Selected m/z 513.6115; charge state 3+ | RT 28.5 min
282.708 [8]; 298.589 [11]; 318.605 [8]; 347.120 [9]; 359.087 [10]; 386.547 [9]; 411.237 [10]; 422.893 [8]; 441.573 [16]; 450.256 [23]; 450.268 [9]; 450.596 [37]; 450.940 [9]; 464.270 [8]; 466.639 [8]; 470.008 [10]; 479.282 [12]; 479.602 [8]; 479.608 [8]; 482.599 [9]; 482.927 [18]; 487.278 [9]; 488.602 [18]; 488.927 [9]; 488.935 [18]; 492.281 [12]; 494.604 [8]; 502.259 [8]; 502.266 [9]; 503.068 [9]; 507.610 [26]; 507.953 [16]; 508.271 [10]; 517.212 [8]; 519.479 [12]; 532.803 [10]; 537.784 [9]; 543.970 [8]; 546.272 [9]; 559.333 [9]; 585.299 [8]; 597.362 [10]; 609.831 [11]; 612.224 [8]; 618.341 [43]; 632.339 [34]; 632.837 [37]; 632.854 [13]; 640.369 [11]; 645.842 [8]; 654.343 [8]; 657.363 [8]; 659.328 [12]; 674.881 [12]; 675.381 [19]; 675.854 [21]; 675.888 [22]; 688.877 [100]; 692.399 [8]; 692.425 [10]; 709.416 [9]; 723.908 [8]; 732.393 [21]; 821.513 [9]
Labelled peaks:
492.281	y(8)++
502.259	b(8)++
507.610	prec-H2O+++
632.339	b(10)++
632.837	b(10)++ isotope
640.369	y(11)-NH3++
675.381	y(6)-NH3
688.877	b(11)++
692.399	y(6)
732.393	b(12)++
Ranked matches:
  [-17.0265]-QMNKAYKRLFLSG - 99%
Modifications: cyclisation to pyroglutamate on the N-terminus
Chemical formula: C70H111N19O18S
Mass error: +3.3 ppm
Share of listed intensity explained: 30%
Source protein: Mitochondrial 2-oxoglutarate/malate carrier protein (Slc25a11, Q9CR62)
Residues: 302-314
Organism: Mus musculus
Order not shown by the fragments: Q1-A5, Y6-K7, L9-F10

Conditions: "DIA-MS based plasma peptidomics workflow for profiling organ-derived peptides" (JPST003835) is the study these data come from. The sample was obtained from Mus musculus. The peptides were analyzed without enzymatic digestion. The mass spectrometer used for acquisition was timsTOF HT.